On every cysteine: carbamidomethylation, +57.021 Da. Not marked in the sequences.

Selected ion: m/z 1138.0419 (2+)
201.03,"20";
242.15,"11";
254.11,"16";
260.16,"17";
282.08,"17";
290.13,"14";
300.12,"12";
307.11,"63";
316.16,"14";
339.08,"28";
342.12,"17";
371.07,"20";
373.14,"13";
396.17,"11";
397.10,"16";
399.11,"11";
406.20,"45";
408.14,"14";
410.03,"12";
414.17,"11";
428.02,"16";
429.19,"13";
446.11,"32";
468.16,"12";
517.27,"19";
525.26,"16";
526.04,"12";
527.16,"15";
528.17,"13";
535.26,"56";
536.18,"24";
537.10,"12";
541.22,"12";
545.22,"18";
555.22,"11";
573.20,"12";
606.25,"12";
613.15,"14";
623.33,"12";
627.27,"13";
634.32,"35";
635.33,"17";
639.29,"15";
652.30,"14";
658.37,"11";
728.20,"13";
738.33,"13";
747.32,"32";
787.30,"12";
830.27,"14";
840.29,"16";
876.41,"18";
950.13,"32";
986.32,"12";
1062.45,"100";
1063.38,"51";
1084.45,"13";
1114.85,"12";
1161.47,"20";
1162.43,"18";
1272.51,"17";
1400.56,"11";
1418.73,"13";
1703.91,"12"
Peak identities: 1062.45 y9, 307.11 y2, 535.26 y4, 1063.38 y9 13C, 406.20 y3, 634.32 y5, 747.32 y6, 339.08 b4-18, 536.18 y4 13C, 201.03 b2, 1161.47 y10, 517.27 y4-18, 545.22 a6, 1162.43 y10 13C, 876.41 y7, 635.33 y5 13C, 282.08 b3-18, 840.29 b9-18, 290.13 y2-17, 830.27 a9, 300.12 b3, 986.32 b10, 573.20 b6, 555.22 b6-18
Putative peptide: EAVGSEGDLQQVGEELVEVCK (confident)
Modifications: only the fixed ones
Calculated mass: 2274.0686 Da
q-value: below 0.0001
Protein: DUF1517 domain-containing protein (Tery_0575, Q118Q4)
Protein's organism: Trichodesmium erythraeum
Neutral mass: 2274.069 Da

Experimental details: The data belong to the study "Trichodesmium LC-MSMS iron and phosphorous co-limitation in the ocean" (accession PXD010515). Sample species: Trichodesmium erythraeum IMS101. Experimental condition: strain: IMS101. Enzyme: trypsin. MS/MS acquired on Orbitrap Fusion. Fragment tolerance: 0.5 m/z.